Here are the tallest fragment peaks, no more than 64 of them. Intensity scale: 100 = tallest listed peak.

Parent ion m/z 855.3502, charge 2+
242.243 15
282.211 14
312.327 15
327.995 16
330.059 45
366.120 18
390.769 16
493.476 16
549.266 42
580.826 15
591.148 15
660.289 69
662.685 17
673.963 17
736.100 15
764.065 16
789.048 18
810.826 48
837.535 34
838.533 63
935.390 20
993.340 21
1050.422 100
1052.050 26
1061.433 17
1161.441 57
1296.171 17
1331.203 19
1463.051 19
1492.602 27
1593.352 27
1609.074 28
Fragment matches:
549.27 → b5
660.29 → y6
810.83 → b15 2+
935.39 → b9
993.34 → y9
1050.42 → b10
1161.44 → y11
1492.60 → b14
Sequence: AGYKEPACDDPDTEQA
Reliability: good, 90%
Other possibilities: nothing close
Chemical formula: C70H104N18O30S | Share of listed intensity explained: 42% | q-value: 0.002 | Source protein: Alpha-2-HS-glycoprotein (AHSG, P12763) | Position in protein: 25-40 | Organism: Bos taurus

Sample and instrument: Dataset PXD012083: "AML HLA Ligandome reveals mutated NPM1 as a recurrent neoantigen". Taxonomy: Homo sapiens. Cell lysis, HLA class I capture with W6/32 or HLA-DR capture with L243 on Protein A Sepharose, acetic acid elution, MWCO filtration, C18 StageTip desalting; nanoLC-MS/MS on in-house C18 columns, Orbitrap Elite (patients) or Fusion Lumos (cell lines). The sample: material: peripheral blood mononuclear cells; clinical group: acute myeloid leukemia; extract: HLA-bound peptides (immunoprecipitation). No digest: the peptides were measured without adding a protease. Method used for fragmentation: CID.